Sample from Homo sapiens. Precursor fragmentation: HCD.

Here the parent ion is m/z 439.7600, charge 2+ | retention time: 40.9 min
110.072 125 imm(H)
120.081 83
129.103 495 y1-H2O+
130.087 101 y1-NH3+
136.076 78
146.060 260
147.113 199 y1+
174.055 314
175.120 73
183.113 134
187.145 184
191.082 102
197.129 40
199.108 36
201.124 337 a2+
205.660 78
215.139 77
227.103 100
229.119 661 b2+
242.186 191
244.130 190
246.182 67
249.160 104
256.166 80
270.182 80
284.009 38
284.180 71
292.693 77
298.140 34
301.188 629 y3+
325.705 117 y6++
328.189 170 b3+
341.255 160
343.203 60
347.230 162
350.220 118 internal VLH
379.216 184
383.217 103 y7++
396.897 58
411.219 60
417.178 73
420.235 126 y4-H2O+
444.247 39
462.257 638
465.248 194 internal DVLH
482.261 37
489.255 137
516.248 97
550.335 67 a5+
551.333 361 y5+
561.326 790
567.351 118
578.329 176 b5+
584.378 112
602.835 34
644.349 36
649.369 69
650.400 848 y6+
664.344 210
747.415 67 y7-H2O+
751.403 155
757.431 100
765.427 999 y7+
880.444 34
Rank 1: IDVLHPGK (firm)
Modifications: none
Precursor mass error: +3.7 ppm
Intensity explained: 50%
Backbone bonds with an ion: 5 of 7
Observed mass: 877.505 Da